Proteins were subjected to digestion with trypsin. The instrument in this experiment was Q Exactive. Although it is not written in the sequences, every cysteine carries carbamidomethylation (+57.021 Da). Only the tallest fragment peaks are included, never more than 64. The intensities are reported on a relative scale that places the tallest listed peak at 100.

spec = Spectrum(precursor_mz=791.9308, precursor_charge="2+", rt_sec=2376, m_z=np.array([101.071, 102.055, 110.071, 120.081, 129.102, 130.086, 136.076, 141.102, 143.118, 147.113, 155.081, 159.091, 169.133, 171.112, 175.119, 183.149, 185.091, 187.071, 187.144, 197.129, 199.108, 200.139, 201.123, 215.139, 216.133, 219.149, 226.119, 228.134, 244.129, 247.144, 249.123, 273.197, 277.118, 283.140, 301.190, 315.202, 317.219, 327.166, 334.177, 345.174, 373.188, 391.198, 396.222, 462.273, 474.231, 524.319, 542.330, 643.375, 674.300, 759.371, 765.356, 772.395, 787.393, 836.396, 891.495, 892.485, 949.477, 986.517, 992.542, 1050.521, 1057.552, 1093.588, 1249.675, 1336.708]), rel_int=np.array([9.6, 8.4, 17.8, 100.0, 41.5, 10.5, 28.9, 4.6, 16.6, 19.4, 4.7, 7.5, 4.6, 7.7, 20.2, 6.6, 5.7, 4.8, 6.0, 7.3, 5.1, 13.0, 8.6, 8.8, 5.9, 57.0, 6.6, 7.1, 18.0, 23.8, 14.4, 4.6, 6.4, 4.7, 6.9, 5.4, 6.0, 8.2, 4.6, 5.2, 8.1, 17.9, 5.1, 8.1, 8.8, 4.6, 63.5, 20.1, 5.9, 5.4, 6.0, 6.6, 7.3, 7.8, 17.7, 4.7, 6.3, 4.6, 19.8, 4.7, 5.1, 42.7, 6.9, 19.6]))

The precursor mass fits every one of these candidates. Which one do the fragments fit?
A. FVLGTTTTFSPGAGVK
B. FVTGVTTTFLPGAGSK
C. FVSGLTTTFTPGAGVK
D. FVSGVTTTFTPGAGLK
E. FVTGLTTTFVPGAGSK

D, FVSGVTTTFTPGAGLK.

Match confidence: secure, 99%
Annotation: 120.081 = immonium F; 129.102 = y_1-H2O; 130.086 = y_1-NH3; 143.118 = internal-GL-CO; 147.113 = y_1; 155.081 = internal-PG; 171.112 = internal-GL; 199.108 = internal-TP; 201.123 = internal-VT; 219.149 = a_2; 226.119 = internal-PGA; 244.129 = internal-VSG; 247.144 = b_2; 249.123 = internal-TF; 283.140 = internal-PGAG; 317.219 = y_3; 327.166 = internal-TPGA; 334.177 = b_3; 345.174 = internal-SGVT; 373.188 = b_4-H2O; 391.198 = b_4; 396.222 = internal-PGAGL; 542.330 = y_6; 643.375 = y_7; 891.495 = y_9; 992.542 = y_10; 1093.588 = y_11; 1249.675 = y_13; 1336.708 = y_14